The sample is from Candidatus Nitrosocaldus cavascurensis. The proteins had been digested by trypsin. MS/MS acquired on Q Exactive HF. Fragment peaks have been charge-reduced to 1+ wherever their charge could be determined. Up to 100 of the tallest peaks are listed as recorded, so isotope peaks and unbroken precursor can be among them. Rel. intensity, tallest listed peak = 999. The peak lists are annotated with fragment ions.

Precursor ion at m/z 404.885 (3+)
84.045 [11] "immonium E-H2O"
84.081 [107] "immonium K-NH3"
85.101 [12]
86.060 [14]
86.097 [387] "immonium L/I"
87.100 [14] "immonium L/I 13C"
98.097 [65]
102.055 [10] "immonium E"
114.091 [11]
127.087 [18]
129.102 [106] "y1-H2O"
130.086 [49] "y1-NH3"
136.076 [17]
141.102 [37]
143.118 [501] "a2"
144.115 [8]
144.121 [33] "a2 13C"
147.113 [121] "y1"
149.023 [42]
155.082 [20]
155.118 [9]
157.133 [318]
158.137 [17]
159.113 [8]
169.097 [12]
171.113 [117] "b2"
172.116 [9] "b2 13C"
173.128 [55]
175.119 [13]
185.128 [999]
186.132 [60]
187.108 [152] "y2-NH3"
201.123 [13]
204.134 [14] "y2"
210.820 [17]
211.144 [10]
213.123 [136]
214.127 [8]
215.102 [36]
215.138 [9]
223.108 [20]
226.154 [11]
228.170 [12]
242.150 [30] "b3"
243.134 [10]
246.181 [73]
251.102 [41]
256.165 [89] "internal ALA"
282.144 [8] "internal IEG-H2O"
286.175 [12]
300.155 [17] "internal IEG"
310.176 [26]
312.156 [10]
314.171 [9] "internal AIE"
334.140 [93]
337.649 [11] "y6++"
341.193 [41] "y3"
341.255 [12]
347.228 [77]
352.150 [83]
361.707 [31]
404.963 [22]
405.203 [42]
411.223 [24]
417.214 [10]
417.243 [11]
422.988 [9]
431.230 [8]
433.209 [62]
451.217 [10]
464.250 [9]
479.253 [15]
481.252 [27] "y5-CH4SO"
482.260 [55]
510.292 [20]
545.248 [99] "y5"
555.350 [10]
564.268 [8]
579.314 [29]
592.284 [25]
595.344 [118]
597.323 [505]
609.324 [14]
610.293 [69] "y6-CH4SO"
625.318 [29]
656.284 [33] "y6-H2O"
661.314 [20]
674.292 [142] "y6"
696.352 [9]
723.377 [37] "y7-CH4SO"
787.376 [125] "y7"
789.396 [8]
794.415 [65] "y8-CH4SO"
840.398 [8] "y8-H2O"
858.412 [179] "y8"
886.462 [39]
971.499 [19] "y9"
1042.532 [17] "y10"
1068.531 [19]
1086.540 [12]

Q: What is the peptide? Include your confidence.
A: GIALAIEGM(+15.99)HGK, 0.99

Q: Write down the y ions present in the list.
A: y1, y2, y3, y5, y6, y7, y8, y9 and y10.

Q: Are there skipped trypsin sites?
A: Missed sites: 0.

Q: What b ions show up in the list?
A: b2 and b3.